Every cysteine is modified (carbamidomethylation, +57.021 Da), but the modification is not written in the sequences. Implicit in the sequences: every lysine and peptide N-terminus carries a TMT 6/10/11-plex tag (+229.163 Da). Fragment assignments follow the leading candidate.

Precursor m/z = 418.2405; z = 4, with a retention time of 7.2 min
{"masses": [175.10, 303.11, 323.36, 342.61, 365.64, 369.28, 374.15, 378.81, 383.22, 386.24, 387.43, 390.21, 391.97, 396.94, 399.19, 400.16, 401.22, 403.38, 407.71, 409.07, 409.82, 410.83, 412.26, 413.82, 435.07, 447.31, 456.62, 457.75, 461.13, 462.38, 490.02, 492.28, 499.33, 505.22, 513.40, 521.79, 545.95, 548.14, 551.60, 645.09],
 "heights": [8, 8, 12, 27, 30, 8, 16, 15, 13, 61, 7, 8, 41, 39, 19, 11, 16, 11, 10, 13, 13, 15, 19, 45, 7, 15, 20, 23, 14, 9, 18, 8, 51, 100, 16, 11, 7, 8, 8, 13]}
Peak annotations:
175.10 y1
303.11 y2
374.15 y3
461.13 y4
548.14 y5
645.09 y6
323.36 y6(2+)
401.22 y7(2+)
457.75 y8(2+)
521.79 y9(2+)
386.24 b1
378.81 b4(2+)
435.07 b5(2+)
499.33 b11(3+)
413.82 prec-H2O(4+)
387.43 b1 iso1
Match: RQNQLRPSSAQR (prob. 0.99)
Formula: C65[13C]4H121N26[15N]O21
Monoisotopic mass: 1668.9335 Da
Share of listed intensity explained: 40%
Bonds covered: 10 of 11
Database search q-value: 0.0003
From protein: Adenomatous polyposis coli protein (Apc, Q61315)
Protein's organism: Mus musculus
Precursor neutral mass: 1668.933 Da
Stretches of unproven order: Q2-N3

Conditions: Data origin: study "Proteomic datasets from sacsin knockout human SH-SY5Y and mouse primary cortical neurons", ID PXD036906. Taxon: Mus musculus. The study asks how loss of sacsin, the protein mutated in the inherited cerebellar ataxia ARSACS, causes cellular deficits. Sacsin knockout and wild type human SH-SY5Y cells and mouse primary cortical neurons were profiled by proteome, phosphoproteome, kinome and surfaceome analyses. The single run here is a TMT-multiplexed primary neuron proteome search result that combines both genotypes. Proteolytic enzyme: trypsin. Ion dissociation was performed by CID. Fragments were measured at unit resolution, so match them within 0.5 m/z.